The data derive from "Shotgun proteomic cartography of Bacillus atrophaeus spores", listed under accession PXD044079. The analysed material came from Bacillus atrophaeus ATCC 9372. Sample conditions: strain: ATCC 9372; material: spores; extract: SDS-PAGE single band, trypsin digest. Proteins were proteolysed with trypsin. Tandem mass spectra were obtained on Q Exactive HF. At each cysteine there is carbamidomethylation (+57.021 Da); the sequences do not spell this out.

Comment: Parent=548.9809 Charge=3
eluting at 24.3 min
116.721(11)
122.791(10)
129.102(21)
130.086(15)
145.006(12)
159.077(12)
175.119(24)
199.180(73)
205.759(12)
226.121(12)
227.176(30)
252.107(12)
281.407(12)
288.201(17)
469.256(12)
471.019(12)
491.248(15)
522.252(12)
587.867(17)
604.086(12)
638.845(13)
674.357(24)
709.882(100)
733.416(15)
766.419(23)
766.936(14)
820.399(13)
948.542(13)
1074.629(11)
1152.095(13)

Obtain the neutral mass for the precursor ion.
First m/z − 1.00728, then × 3: 1643.921 Da.

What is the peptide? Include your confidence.
IIAAAQESKTETVKR (99%)

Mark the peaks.
y13²⁺ = 709.882, a2 = 199.180, b2 = 227.176, y12²⁺ = 674.357, y1 = 175.119, y14²⁺ = 766.419, y6 = 733.416, y11²⁺ = 638.845, y8 = 948.542

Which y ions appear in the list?
y1, y6, y8, y11, y12, y13 and y14.

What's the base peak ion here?
m/z 709.882 is assigned as y13²⁺, that is, the last 13 residues (AAAQESKTETVKR), charge 2+.